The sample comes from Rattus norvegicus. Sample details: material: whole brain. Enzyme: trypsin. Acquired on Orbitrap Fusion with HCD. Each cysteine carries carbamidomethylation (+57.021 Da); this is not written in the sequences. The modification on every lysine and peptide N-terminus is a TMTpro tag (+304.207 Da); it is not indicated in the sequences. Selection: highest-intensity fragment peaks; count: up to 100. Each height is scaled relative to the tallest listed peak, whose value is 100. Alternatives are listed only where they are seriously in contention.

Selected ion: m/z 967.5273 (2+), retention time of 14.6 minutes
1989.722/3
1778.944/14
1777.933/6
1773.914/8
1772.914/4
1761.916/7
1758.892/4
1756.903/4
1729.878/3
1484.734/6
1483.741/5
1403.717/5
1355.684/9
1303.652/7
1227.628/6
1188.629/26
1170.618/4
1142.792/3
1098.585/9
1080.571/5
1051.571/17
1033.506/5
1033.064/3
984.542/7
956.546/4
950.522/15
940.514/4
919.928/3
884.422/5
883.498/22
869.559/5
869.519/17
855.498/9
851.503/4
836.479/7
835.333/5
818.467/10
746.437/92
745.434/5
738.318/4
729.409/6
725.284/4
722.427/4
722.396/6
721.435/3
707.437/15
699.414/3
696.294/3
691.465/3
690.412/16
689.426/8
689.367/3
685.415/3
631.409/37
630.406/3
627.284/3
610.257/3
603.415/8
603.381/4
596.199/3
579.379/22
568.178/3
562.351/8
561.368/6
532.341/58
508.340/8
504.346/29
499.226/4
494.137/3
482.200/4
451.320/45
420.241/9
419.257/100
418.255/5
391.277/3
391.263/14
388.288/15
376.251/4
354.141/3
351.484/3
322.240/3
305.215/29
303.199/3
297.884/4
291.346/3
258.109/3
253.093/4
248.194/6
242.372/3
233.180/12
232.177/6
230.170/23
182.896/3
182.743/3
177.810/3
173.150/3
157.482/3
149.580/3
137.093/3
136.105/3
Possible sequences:
1) NIVDHTNEQQK (confidence 90%)
PTMs: only the fixed ones
Chemical formula: C70[13C]14H138N20[15N]4O27
Calculated monoisotopic mass: 1933.0514 Da
Error: -5.9 ppm
Intensity explained: 68%
Bonds covered: 10 of 10
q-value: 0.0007
Precursor neutral mass: 1933.040 Da
Order taken from the database: none
Fragment annotation:
* 253.093 = DH internal
* 258.109 = EQ internal
* 305.215 = whole tag
* 354.141 = DHT internal
* 391.263 = a1
* 419.257 = b1
* 451.320 = y1
* 482.200 = HTNE internal
* 504.346 = a2
* 532.341 = b2
* 561.368 = y2-18
* 562.351 = y2-17
* 579.379 = y2
* 603.415 = a3
* 631.409 = b3
* 689.426 = y3-18
* 690.412 = y3-17
* 707.437 = y3
* 729.409 = b4-17
* 746.437 = b4
* 818.467 = y4-18
* 836.479 = y4
* 855.498 = a5
* 883.498 = b5
* 950.522 = y5
* 956.546 = a6
* 984.542 = b6
* 1051.571 = y6
* 1080.571 = b7-18
* 1098.585 = b7
* 1170.618 = y7-18
* 1188.629 = y7
* 1227.628 = b8
* 1303.652 = y8
* 1355.684 = b9
* 1483.741 = b10
* 1484.734 = b10+i